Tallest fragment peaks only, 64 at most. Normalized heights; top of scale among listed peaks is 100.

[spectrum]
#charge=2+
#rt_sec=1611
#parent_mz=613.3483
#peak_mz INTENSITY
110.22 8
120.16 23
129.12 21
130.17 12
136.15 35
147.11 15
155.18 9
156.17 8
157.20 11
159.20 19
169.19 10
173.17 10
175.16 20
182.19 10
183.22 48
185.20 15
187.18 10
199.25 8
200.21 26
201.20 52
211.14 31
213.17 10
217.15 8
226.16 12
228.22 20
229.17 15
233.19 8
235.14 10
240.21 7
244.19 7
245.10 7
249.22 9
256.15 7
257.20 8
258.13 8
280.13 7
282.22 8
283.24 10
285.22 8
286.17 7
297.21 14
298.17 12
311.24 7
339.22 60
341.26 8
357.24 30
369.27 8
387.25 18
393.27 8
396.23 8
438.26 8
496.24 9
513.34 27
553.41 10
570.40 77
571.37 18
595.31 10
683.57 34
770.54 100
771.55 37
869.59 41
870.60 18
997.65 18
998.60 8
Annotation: 157.20 is y1-H2O, 175.16 is y1, 201.20 is a2, 211.14 is b2-H2O, 229.17 is b2, 339.22 is b3-H2O, 357.24 is b3, 438.26 is b4-H2O, 513.34 is y4, 553.41 is y5-NH3, 570.40 is y5, 571.37 is y5 M+1, 683.57 is y6, 770.54 is y7, 771.55 is y7 M+1, 869.59 is y8, 870.60 is y8 M+1, 997.65 is y9, 998.60 is y9 M+1
Putative IDs:
#1 EVQVSLGPQLR, probability 0.99
Theoretical neutral mass: 1224.6826 Da; Precursor error: -0.5 ppm; Intensity explained: 53%; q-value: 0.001; Species: Apis mellifera; Neutral mass: 1224.682 Da; Peptide ends: one end was not made by the enzyme; Order not shown by the fragments: E1-V2, P8-L10

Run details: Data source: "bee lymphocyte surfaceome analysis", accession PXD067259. Origin (species): Apis mellifera. The study maps the cell surface proteome (surfaceome) of honey bee hemocytes to catalogue proteins that mediate immune cell interactions. Hemocytes were shaved with trypsin to release surface peptides, which were analysed by shotgun proteomics alongside transcriptomics. Sample details: material: hemocytes; extract: cell-surface tryptic shaving peptides. Enzymatic digestion was performed using trypsin. Fragmentation: HCD; instrument: Orbitrap Exploris 240. Fragment tolerance: 0.5 m/z.